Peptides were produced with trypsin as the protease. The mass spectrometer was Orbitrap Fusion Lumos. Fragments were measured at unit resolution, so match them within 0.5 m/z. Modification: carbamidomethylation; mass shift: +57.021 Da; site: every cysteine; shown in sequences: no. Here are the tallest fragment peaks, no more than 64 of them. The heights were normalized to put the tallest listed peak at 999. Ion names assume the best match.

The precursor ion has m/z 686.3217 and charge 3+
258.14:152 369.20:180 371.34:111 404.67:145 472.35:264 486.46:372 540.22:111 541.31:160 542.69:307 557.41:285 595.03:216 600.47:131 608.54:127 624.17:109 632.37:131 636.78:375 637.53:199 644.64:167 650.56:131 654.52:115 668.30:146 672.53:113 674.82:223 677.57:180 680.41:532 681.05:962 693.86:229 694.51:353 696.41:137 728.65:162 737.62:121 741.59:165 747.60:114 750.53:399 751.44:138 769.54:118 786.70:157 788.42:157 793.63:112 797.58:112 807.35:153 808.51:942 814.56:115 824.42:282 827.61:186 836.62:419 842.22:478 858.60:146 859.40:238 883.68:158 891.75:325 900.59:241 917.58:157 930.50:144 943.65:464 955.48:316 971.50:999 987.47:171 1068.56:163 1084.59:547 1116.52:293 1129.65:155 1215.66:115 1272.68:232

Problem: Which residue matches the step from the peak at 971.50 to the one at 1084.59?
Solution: Difference 113.09, in line with leucine or isoleucine (L/I) (residue mass 113.08).

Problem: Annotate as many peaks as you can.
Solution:
371.34	y3+
557.41	y5+
694.51	y6+
751.44	y7+
808.51	y8+
971.50	y9+
486.46	y9++
1084.59	y10+
542.69	y10++
1215.66	y11+
608.54	y11++
1272.68	y12+
636.78	y12++
693.86	y13++
750.53	y14++
836.62	y16++
900.59	y17++
258.14	b2+
827.61	y16-H2O++
369.20	b3-NH3+
540.22	b5-H2O+
824.42	b8-H2O+
955.48	b9-H2O+
1068.56	b10-H2O+
680.41	prec-H2O+++

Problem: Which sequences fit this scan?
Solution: QEQGDLNGMLYGGHGEVPR [0.99]

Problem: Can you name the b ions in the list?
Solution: b2.